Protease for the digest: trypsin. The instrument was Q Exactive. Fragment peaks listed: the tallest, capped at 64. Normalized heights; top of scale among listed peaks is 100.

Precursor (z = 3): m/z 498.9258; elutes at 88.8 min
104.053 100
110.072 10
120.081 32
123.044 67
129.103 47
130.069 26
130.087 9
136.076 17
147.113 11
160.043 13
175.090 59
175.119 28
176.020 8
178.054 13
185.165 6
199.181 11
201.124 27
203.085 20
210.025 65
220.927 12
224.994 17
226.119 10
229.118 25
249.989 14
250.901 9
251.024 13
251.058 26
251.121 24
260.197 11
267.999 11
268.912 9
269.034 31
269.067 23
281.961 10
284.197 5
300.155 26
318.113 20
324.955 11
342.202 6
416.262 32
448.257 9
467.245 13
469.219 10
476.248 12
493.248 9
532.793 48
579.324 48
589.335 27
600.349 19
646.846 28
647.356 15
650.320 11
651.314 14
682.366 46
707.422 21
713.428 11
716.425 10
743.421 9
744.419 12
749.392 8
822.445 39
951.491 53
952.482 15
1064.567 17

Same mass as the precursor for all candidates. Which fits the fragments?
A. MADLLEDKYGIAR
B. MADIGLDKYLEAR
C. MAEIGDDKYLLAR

A, sequence MADLLEDKYGIAR. Counting the matched b and y ions gives 14 for A, 8 for B and 4 for C.

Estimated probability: 0.99
Peak labels:
mz,ion
104.053,immonium M
136.076,immonium Y
175.090,a2
175.119,y1
201.124,DL-28 internal
203.085,b2
229.118,DL internal
300.155,ADL internal
318.113,b3
342.202,DLL internal
416.262,y4
467.245,y8-18^2
476.248,y8^2
493.248,p-17^3
532.793,y9^2
579.324,y5
589.335,y10^2
646.846,y11^2
682.366,y12^2
707.422,y6
822.445,y7
951.491,y8
1064.567,y9